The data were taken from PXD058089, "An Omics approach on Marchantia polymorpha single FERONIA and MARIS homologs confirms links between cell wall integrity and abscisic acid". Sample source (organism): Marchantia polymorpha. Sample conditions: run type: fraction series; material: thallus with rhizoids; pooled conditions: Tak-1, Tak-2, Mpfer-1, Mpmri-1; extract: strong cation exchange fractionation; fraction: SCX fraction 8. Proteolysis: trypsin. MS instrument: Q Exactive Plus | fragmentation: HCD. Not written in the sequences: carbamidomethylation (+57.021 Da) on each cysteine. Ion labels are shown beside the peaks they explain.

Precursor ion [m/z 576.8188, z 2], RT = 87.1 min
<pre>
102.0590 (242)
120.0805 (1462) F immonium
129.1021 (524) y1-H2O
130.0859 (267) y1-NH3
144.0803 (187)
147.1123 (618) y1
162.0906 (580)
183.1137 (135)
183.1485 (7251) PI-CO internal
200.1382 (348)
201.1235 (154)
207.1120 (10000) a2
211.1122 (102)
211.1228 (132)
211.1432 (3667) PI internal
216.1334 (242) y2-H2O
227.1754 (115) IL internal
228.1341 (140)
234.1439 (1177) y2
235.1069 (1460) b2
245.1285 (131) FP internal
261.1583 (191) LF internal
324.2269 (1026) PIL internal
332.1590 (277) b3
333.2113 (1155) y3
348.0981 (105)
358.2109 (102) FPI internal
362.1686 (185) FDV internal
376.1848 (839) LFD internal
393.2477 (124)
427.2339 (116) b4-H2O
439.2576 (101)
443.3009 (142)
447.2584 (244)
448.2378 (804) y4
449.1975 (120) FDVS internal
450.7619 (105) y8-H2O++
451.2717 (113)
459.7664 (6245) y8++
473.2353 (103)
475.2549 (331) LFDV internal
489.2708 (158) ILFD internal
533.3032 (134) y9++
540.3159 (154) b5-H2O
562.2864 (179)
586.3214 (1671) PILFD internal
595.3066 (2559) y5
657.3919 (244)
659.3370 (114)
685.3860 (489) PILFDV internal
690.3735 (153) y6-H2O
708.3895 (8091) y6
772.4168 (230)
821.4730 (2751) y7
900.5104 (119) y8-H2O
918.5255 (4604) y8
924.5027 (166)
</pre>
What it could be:
  SFPILFDVSK (confidence 99%)
Mods: none
Formula: C56H85N11O15
Calculated mass: 1151.6227 Da
Explained intensity: 94%
Cleavages seen: 9 of 9
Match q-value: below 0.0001
Precursor neutral mass: 1151.623 Da
Residues the ladder does not order: none